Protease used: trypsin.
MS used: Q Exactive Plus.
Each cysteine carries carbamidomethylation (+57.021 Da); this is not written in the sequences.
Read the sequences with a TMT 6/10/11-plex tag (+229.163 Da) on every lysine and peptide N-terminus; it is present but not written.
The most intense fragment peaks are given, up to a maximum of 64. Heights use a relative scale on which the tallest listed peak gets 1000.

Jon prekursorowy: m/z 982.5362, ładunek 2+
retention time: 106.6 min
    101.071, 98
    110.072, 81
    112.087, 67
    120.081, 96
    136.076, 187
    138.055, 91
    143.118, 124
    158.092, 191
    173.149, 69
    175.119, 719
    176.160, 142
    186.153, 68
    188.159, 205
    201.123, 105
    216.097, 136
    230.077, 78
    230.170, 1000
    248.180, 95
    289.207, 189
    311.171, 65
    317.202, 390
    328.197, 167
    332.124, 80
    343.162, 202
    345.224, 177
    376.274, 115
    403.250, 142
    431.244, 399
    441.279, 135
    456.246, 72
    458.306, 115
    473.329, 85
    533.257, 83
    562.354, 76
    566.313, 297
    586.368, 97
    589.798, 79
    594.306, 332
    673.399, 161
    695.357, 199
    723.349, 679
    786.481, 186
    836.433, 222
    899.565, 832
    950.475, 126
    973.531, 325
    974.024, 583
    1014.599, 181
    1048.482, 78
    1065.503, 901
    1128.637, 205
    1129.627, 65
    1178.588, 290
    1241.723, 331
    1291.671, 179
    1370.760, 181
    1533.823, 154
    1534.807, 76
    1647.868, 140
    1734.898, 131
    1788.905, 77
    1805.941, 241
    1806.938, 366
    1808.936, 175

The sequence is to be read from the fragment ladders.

Precursor m/z 982.5362, charge 2+, neutral mass 1963.058 Da.

y series read C-terminus first; origin at water plus a proton (19.018):
y1 175.119: +156.101 = R
y3 345.224: +170.105 = a gap that could be A + V, or G + L/I
y4 458.306: +113.082 = L/I
y5 586.368: +128.062 = Q
y6 673.399: +87.031 = S
y7 786.481: +113.082 = L/I
y8 899.565: +113.084 = L/I
y9 1014.599: +115.034 = D
y10 1128.637: +114.038 = N
y11 1241.723: +113.086 = L/I
y12 1370.760: +129.037 = E
y13 1533.823: +163.063 = Y
y14 1647.868: +114.045 = N
Intact peptide (MH+) less the final y ion: 316.20 = S with the terminal +229.16

b series from the N-terminal end, starting value H+ (1.007):
b1 317.202: +316.195 = S with the terminal +229.16
b2 431.244: +114.042 = N
b3 594.306: +163.062 = Y
b4 723.349: +129.043 = E
b5 836.433: +113.084 = L/I
b6 950.475: +114.042 = N
b7 1065.503: +115.028 = D
b8 1178.588: +113.085 = L/I
b9 1291.671: +113.083 = L/I

Combined: SNYELNDLLSQL[gap 170.105]R. These steps give only the mass of each gap. L = Leu or Ile.

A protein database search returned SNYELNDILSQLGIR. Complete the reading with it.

The gap of 170.105 is GI, calculated 170.106.
Calculated mass 1963.058 Da; observed 1963.058 Da.

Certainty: near certain
Labelled peaks: y1 +R at 175.119, y3 +GI at 345.224, y4 +L at 458.306, y5 +Q at 586.368, y6 +S at 673.399, y7 +L at 786.481, y8 +I at 899.565, y9 +D at 1014.599, y10 +N at 1128.637, y11 +L at 1241.723, y12 +E at 1370.760, y13 +Y at 1533.823, y14 +N at 1647.868, b1 +S at 317.202, b2 +N at 431.244, b3 +Y at 594.306, b4 +E at 723.349, b5 +L at 836.433, b6 +N at 950.475, b7 +D at 1065.503, b8 +I at 1178.588, b9 +L at 1291.671, y1-NH3 at 158.092, y3-NH3 at 328.197, y4-NH3 at 441.279, b7-NH3 at 1048.482, a1 at 289.207, a2 at 403.250, a3 at 566.313, a4 at 695.357, precursor-H2O 2+ at 973.531, precursor-NH3 2+ at 974.024, internal LS at 201.123, internal SQ at 216.097, internal ND at 230.077, internal LND at 343.162, internal LNDI at 456.246, imm Q at 101.071, imm R-NH3 at 112.087, imm Y at 136.076, intact tag at 230.170